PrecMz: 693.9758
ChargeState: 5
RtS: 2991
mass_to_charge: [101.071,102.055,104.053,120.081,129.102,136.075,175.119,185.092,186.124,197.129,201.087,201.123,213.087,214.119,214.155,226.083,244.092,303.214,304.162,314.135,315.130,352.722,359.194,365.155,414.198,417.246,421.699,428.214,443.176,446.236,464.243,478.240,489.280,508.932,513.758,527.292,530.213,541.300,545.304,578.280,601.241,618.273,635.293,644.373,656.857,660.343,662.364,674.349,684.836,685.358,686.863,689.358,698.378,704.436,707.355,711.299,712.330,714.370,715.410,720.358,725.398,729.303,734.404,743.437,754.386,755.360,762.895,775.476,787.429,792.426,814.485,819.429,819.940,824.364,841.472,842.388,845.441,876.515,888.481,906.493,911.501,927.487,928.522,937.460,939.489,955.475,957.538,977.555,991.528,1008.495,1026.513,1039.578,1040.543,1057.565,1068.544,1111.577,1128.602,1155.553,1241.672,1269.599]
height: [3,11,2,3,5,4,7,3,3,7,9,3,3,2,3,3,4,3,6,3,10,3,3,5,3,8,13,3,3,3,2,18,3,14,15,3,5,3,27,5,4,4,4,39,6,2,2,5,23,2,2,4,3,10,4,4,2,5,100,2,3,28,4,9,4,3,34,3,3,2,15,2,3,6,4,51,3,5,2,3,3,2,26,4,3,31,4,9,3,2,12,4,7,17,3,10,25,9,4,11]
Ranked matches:
* TGISPELFQRVGSILTELPDSFTPHPTLEKR [90%]
Matched intensity: 16%; Backbone bonds with an ion: 13 of 30; From protein: oxoglutarate dehydrogenase (succinyl-transferring) (Amuc_1693, B2UM67); Order not fixed by the main ion series: T1-G2, I3-S4, P5-L7, Q9-S13, I14-E17, S21-T23, P24-H25, P26-E29
Labelled peaks: 101.071: immonium Q; 102.055: immonium E; 120.081: immonium F; 175.119: y1; 303.214: y2; 359.194: b4; 489.280: y8++; 508.932: y13+++; 656.857: y11++; 662.364: y29^5; 686.863: b13++; 698.378: b7; 714.370: y12++; 734.404: b14-H2O++; 743.437: y6; 754.386: y13-NH3++; 762.895: y13++; 819.429: y14++; 841.472: b16-H2O++; 845.441: b8; 977.555: y8
Another precursor seems to contribute: AKREAEELSAAQEVAAKISGLTVDLTLEVGQGGK/5 at m/z 694.58, with 446.236: y5; 545.304: y6; 674.349: y7; 787.429: y8; 888.481: y9; 927.487: b8

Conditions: Organism of origin: Akkermansia muciniphila ATCC BAA-835. The proteins were cleaved with trypsin. Acquired on Orbitrap Exploris 480 with HCD.